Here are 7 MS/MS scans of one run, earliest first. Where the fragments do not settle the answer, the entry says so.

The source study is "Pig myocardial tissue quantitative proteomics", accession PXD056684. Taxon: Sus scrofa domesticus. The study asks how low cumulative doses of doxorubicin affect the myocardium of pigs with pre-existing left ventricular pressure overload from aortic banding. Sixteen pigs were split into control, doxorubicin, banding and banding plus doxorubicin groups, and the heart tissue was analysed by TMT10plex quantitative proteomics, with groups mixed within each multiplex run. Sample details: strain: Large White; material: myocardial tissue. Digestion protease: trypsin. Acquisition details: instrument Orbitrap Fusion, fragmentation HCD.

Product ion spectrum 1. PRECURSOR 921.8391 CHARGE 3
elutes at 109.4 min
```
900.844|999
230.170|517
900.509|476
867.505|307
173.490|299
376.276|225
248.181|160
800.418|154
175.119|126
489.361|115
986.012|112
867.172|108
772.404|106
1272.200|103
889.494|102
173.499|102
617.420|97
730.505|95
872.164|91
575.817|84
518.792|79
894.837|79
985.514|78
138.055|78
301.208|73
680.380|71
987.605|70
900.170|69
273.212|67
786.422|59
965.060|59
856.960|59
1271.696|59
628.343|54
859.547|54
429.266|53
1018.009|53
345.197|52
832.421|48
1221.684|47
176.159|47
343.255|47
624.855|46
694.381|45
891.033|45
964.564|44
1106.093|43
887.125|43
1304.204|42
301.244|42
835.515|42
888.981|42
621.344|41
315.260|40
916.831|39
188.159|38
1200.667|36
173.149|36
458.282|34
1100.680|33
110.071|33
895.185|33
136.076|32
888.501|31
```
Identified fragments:
y1 +K(tmt) 376.276
y2 +L 489.361
y3 +Q 617.420
y4 +I 730.505
y5 +E 859.547
y6 +Q 987.605
y7 +I 1100.680
b1 +(tmt)-A 301.208
b2 +Q 429.266
b4 +K(succ)D 772.404
b7++ +EEK(tmt) 694.381
b9++ +M(ox)E 832.421
y9-NH3++ 680.380
a1 273.212
parent-CH4SO+++ 900.509
intact tag 230.170
parent-CH4SO+++ M+1 900.844
Proposed sequence: (tmt)-AQK(succ)DEEK(tmt)M(ox)EIQEIQLK(tmt) [0.80]; another sequence or form [0.20]

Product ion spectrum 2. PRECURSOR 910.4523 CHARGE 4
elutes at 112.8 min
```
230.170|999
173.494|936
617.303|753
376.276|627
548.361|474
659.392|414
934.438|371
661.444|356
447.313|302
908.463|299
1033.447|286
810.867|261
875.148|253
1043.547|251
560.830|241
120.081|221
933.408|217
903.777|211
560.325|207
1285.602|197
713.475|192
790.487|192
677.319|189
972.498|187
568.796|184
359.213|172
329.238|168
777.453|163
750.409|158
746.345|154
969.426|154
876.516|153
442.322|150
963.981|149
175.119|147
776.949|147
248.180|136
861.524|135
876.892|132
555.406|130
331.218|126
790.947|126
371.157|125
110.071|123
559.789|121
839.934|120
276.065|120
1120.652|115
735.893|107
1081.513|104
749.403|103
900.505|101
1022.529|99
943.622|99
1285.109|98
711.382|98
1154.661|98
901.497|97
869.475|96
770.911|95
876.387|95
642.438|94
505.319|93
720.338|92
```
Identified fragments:
y1 +R 175.119
y8 1120.652
y8++ 560.830
y10++ +WD 711.382
y12++ +QE 839.934
y13++ +H 908.463
y14++ +Q 972.498
b1 +(tmt)-T 331.218
b3 +QT 560.325
b4 +V 659.392
b7 +C(cam)DF 1081.513
y14-NH3++ 963.981
H immonium 110.071
F immonium 120.081
intact tag 230.170
Proposed sequence: (tmt)-TQTVC(cam)DFTNGELVQHQEWDGK(tmt)ESTITR at M+1 [0.80]; (tmt)-TQTVC(cam)DFTN(deam)GELVQHQEWDGK(tmt)ESTITR [0.05]

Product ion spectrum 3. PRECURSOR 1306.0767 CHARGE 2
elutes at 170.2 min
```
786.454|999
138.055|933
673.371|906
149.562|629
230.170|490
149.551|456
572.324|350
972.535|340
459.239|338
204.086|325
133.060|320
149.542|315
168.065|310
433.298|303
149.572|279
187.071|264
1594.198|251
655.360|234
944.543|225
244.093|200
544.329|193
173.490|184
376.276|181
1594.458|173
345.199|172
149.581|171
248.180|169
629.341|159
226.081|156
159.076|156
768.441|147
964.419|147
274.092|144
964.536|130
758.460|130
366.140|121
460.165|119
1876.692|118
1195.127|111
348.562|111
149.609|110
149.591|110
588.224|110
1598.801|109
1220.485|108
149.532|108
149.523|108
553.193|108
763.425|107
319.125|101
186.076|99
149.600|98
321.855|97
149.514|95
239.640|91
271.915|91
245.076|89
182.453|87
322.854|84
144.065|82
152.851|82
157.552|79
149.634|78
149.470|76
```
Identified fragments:
y1 +N 133.060
y3 +GE 319.125
b1 +(tmt)-D 345.199
b2 +N 459.239
b3 +L 572.324
b4 +T 673.371
b5 +L 786.454
b6 +W 972.535
y2-H2O 244.093
y2-NH3 245.076
y6-H2O 588.224
b4-H2O 655.360
b5-H2O 768.441
a3 544.329
a5 758.460
a6 944.543
intact tag 230.170
Proposed sequence: (tmt)-DNLTLWTSENQGDEGDTGEGEN at M+1 [0.80]; another sequence or form [0.20]

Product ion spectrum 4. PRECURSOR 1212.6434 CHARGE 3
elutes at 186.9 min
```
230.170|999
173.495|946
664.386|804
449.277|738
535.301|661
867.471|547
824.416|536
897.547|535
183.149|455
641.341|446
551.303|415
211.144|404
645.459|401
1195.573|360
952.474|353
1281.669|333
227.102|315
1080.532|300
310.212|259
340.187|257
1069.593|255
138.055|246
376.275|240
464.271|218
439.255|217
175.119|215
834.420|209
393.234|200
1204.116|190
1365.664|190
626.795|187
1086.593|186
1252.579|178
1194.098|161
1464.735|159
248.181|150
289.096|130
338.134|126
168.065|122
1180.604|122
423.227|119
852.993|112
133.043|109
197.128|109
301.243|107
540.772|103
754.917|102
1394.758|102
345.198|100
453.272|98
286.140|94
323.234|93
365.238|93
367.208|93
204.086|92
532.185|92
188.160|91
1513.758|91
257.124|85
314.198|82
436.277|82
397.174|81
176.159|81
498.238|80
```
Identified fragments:
y1 +R 175.119
y3 +LK(tmt) 645.459
y3++ 323.234
y5 +HD 897.547
y5++ 449.277
y7 +GD 1069.593
y7++ 535.301
y9 +PD 1281.669
y9++ 641.341
y10 +L 1394.758
y13++ +PEI 867.471
y17++ 1086.593
b1 +(tmt)-Y 393.234
b2 +A 464.271
b3 +S 551.303
b4 +I 664.386
b5 +C(cam) 824.416
b6 +Q 952.474
b7 +Q 1080.532
b9 +N(deam)G 1252.579
b10 +I 1365.664
b11 +V 1464.735
a1 365.238
a2 436.277
internal PI-CO 183.149
internal VP 197.128
internal PI 211.144
internal EP 227.102
internal QQ 257.124
internal N(deam)GI 286.140
internal C(cam)Q 289.096
internal IVP 310.212
internal PEI 340.187
internal PIVE 439.255
internal PEIL 453.272
internal C(cam)QQN(deam) 532.185
C(cam) immonium 133.043
intact tag 230.170
Proposed sequence: (tmt)-YASIC(cam)QQN(deam)GIVPIVEPEILPDGDHDLK(tmt)R [0.98]

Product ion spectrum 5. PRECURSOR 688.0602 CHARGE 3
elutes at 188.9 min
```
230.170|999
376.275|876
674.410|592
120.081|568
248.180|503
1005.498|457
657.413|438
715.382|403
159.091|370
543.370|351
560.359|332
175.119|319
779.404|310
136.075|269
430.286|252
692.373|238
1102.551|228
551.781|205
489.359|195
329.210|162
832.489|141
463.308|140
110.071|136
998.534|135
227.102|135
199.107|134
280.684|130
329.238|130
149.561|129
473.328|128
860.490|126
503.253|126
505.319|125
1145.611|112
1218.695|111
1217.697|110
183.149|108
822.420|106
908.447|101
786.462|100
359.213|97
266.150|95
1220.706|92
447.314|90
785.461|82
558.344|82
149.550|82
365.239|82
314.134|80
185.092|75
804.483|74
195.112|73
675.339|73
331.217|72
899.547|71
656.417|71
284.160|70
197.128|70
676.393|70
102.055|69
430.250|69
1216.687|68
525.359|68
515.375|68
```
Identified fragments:
y1 +K(tmt) 376.275
y2 +S 463.308
y3 +P 560.359
y3++ 280.684
y4 +P 657.413
y4++ 329.210
y5 +F 804.483
b4 715.382
b7 +PSV 998.534
b8 +F 1145.611
y6-H2O 899.547
internal PSV-H2O 266.150
internal PSV 284.160
F immonium 120.081
intact tag 230.170
Proposed sequence: (tmt)-ADAK(succ)PSVFIFPPSK(tmt) [0.90]

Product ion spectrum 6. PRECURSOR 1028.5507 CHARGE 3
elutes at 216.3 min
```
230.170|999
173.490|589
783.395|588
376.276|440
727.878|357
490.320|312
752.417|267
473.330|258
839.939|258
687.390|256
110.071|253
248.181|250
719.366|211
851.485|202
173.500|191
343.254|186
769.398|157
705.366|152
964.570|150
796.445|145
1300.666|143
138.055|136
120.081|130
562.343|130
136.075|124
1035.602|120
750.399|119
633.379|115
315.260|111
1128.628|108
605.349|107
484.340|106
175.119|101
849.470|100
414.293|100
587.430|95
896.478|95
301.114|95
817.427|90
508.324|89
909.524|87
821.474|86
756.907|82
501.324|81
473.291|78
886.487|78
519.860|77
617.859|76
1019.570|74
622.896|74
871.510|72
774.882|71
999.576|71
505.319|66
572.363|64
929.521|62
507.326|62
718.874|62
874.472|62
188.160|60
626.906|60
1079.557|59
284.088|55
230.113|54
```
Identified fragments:
y1 +K(tmt) 376.276
y2 +N 490.320
y3 +D 605.349
y4 +F 752.417
y5 +V 851.485
y6 +L 964.570
y7 +A 1035.602
b5 886.487
b6 +L 999.576
b9 +EGD 1300.666
b10++ +H 719.366
b11++ +Q 783.395
b12++ +L 839.939
b13++ +I 896.478
y2-NH3 473.291
b11-NH3++ 774.882
H immonium 110.071
F immonium 120.081
intact tag 230.170
Proposed sequence: (tmt)-NNIDK(lac)LEGDHQLIQEALVFDNK(tmt) [0.70]; another sequence or form [0.30]

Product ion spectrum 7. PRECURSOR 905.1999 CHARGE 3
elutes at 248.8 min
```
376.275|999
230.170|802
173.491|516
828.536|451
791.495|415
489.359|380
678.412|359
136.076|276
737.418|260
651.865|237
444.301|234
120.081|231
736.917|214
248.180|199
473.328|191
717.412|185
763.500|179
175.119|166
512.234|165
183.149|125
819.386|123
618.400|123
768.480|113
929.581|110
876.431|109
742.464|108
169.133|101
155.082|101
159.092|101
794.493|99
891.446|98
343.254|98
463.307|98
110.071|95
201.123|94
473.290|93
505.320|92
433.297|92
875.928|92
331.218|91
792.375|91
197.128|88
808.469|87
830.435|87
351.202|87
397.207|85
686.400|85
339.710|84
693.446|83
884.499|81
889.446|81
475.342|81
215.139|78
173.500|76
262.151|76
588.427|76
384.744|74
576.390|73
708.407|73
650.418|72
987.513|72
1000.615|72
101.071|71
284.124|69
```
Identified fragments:
y1 +K(tmt) 376.275
y2 +L 489.359
y3 +E 618.400
y5 +PL 828.536
y6 +T 929.581
y7 +A 1000.615
b1 +(tmt)-T 331.218
b2 +L 444.301
b4 +PH 678.412
b4++ 339.710
b5 +L 791.495
b7++ +PG 473.290
b10++ +LED 651.865
b11++ +L 708.407
b12++ +G 736.917
b15-NH3++ 884.499
a4 650.418
a5 763.500
internal PGLE 397.207
internal PGLED 512.234
Q immonium 101.071
H immonium 110.071
intact tag 230.170
b12++ M+1 737.418
Proposed sequence: (tmt)-TLPHLPGLEDLGIQATPLELK(tmt) [0.99]